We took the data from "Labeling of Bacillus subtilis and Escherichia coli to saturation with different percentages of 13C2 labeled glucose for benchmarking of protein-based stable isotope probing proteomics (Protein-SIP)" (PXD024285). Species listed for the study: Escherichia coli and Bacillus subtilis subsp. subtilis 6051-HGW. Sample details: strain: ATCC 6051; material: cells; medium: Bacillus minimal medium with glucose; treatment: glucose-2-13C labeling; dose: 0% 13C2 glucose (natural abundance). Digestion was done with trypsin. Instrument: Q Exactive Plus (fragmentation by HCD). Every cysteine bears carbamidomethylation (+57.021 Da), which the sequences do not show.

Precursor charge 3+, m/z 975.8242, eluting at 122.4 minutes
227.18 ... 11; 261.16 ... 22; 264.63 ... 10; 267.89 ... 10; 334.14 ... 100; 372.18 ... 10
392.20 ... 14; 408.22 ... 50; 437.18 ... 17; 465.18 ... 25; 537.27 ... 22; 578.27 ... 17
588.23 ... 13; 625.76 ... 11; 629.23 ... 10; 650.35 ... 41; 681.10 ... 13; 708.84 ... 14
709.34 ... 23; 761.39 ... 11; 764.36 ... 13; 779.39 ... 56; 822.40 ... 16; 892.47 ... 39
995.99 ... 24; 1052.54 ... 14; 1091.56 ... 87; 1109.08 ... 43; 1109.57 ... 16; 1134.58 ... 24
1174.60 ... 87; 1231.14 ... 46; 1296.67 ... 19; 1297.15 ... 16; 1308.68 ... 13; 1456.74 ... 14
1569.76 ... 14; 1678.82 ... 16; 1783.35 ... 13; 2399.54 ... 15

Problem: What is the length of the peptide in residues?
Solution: 24 residues.

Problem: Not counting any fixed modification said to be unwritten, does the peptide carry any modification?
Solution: No, nothing to report.

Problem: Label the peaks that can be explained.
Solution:
261.16 y2
408.22 y3
537.27 y4
650.35 y5
779.39 y6
892.47 y7
1134.58 y9
995.99 y16^2+
1052.54 y17^2+
1109.08 y18^2+
1174.60 y19^2+
1231.14 y20^2+
1296.67 y21^2+
334.14 b3
465.18 b4
578.27 b5
822.40 b7
1091.56 b9
1678.82 b14
761.39 y6-18
227.18 IL internal
372.18 EEL internal
392.20 FML internal
588.23 PTMEE internal

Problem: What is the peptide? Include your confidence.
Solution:
  ADFMLMILRPTMEELNQIELEFNK - very strong, 99%

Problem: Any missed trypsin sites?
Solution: It has none.

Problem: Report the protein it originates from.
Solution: Coproheme decarboxylase (chdC, P39645, Bacillus subtilis), residues 74 to 97.